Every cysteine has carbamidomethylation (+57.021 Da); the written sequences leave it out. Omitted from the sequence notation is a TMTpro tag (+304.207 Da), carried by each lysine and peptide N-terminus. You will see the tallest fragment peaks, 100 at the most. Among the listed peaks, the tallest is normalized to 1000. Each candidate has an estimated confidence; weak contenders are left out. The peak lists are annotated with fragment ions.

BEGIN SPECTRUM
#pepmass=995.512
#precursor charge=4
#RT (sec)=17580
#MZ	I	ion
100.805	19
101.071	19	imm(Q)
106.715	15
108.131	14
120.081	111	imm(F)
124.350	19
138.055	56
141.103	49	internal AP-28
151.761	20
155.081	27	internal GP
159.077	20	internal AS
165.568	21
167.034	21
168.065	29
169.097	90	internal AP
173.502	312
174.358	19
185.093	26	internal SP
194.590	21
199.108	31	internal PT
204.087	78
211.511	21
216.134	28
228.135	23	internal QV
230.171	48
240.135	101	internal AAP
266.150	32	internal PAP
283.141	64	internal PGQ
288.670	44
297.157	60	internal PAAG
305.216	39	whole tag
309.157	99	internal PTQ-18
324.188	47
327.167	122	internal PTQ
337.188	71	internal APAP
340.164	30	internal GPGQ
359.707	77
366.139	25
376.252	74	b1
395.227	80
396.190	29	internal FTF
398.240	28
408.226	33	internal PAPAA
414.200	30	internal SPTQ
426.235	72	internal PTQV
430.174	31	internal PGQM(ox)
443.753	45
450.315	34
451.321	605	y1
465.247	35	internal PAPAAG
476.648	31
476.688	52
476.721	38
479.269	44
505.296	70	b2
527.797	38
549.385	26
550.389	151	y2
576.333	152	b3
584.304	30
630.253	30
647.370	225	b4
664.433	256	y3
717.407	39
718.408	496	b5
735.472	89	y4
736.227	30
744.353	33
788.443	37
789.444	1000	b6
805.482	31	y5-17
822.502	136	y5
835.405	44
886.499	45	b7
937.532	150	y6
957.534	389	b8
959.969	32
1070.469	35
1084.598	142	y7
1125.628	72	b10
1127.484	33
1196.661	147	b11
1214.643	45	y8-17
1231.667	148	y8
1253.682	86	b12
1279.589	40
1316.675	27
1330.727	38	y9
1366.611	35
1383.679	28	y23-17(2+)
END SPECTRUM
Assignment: AEAAAAPAPAAGPGQM(ox)SFTFASPTQVFFDSANVK
Confidence: 50%
Alternative assignments: AEAAAAPAPAAGP(ox)GQMSFTFASPTQVFFDSANVK [45%]
Source protein: ATP synthase F(1) complex subunit delta, mitochondrial (Atp5f1d, Q9D3D9)

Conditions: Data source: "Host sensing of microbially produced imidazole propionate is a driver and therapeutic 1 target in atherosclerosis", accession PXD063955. Biological source: Mus musculus. Proteins were digested with trypsin. Data were collected with HCD fragmentation on Orbitrap Fusion.